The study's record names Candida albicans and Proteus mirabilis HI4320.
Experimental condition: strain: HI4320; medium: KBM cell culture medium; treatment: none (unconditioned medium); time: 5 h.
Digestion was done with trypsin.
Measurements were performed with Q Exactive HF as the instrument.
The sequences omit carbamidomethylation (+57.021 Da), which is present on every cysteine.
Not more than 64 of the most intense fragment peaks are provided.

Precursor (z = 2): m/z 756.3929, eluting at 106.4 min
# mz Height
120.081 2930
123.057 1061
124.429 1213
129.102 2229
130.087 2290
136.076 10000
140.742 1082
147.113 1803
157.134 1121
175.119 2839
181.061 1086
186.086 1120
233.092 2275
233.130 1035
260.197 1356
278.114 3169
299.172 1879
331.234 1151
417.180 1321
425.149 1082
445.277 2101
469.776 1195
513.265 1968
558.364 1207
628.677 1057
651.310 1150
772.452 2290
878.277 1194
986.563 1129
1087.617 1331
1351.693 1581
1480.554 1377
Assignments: 147.113 y1 +K, 260.197 y2 +I, 331.234 y3 +A, 445.277 y4 +N, 558.364 y5 +I, 772.452 y7 +DV, 278.114 b2 +YN, 425.149 b3 +M[+15.9949], 129.102 y1-H2O, 130.087 y1-NH3, 186.086 internal-NA, 299.172 internal-INA, 136.076 imm. Y
Proposed peptides:
* YNM[+15.9949]TTLDVINAIK (99%)
PTMs: oxidation on M3
Formula: C66H110N16O22S
Monoisotopic mass: 1510.7701 Da
Mass error: +0.7 ppm
Explained intensity: 53%
Bonds covered: 8 of 12
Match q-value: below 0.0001
Protein: Efflux pump membrane transporter (acrB, B4EU69)
Taxon: Proteus mirabilis
Neutral mass: 1510.771 Da